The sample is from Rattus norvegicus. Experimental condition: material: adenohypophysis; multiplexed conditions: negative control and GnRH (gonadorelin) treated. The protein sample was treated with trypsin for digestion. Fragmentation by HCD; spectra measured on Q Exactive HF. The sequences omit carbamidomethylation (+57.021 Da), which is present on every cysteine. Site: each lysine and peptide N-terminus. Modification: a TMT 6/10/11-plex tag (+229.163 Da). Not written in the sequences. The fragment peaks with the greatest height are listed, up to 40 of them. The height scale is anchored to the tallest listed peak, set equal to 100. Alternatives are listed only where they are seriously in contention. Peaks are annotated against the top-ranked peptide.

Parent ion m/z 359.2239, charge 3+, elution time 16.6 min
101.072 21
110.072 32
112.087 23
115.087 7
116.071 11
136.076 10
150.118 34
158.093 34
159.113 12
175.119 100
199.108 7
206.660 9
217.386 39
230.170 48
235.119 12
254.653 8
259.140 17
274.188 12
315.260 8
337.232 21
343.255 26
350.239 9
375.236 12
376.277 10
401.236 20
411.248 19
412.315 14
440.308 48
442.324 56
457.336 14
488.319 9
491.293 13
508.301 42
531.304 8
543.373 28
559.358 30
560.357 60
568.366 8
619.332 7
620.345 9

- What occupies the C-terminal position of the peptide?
  That is arginine (R).

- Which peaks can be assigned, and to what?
  175.12 (y1 +R); 274.19 (y2 +V); 411.25 (y3 +H); 508.30 (y4 +P); 254.65 (y4^2+); 440.31 (b2 +PL); 568.37 (b3 +Q); 158.09 (y1-NH3); 619.33 (y5-NH3); 412.32 (a2); 101.07 (Q immonium); 110.07 (H immonium); 112.09 (R-NH3 immonium); 230.17 (whole tag)

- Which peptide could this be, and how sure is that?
  PLQPHVR (85%); or other (15%)

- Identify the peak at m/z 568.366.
  The signal at m/z 568.366 corresponds to b3, namely the first 3 residues (PLQ), charge 1+.

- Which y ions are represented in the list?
  y1, y2, y3 and y4.

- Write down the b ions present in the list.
  b2 and b3.